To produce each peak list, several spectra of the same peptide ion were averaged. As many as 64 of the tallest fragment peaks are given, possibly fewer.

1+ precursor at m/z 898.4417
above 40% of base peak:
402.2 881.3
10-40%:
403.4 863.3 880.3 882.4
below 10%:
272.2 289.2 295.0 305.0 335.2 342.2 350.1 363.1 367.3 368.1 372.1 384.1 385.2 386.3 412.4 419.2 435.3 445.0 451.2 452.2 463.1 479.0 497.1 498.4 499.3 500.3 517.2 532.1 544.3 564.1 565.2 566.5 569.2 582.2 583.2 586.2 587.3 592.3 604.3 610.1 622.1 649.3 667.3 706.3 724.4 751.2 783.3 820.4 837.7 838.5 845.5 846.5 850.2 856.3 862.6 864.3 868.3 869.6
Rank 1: FFSDIGGR
Probability: 99%
Modified residues: none
Molecular formula: C41H59N11O12
Calculated mass: 897.4345 Da
Share of listed intensity explained: 55%
Backbone bonds with an ion: 1 of 7
Protein: Uncharacterized protein YbiB (ybiB, P30177)
Protein positions: 214-221
Taxon: Escherichia coli
Labelled peaks: y4 at 402.2, y4 M+1 at 403.4, prec-H2O at 880.3, prec-NH3 at 881.3

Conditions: organism=Escherichia coli. Fragmentation was done with CID. Fragment m/z values are accurate only to about 0.5.